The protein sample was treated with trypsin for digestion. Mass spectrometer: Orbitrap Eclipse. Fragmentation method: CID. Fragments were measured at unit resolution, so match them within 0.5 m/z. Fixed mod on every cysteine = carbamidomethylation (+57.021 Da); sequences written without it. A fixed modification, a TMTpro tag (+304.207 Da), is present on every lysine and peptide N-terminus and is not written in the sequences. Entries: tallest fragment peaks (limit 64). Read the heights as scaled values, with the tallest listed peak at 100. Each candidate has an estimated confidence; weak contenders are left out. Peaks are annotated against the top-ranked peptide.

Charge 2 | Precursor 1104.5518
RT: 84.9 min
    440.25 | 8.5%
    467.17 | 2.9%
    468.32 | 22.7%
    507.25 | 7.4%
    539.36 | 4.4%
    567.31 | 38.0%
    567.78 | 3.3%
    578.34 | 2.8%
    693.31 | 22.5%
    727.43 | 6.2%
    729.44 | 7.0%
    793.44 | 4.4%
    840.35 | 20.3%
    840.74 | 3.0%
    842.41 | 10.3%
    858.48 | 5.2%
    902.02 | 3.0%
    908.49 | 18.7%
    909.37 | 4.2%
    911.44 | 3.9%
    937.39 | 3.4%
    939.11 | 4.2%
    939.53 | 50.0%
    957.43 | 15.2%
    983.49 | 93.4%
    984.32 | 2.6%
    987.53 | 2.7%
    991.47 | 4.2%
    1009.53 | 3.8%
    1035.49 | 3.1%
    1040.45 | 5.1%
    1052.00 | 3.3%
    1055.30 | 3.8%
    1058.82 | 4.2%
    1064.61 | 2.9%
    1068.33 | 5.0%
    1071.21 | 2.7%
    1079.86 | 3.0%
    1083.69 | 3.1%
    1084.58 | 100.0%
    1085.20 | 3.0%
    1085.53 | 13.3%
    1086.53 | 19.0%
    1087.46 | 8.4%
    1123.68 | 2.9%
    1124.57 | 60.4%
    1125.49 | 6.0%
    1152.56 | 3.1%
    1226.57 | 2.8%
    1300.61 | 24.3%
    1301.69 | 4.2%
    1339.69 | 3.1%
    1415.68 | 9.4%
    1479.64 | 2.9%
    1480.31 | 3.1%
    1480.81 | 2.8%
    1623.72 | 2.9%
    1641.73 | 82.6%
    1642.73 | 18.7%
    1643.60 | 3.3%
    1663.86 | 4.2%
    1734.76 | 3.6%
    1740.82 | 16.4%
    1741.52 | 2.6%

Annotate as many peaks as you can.
1084.58 [y10]; 1641.73 [y15]; 1124.57 [b7]; 567.31 [b2]; 1300.61 [y12]; 468.32 [b1]; 908.49 [b5]; 1642.73 [y15 13C]; 1740.82 [y16]; 1415.68 [y13]; 440.25 [a1]; 729.44 [y7]; 1125.49 [b7 13C]; 858.48 [y8]; 793.44 [b4]; 539.36 [a2]; 1663.86 [b12]; 1301.69 [y12 13C]; 909.37 [b5 13C]; 991.47 [b6-H2O]; 1009.53 [b6]; 1734.76 [b13]; 1479.64 [b10]; 1623.72 [y15-H2O]; 987.53 [y9]

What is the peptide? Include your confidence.
YVPEDTDPEELAAALDR (near certain, 99%)

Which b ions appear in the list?
b1, b2, b4, b5, b6, b7, b10, b12 and b13.

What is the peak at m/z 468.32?
m/z 468.32 is assigned as b1, that is, the first residue (Y), charge 1+.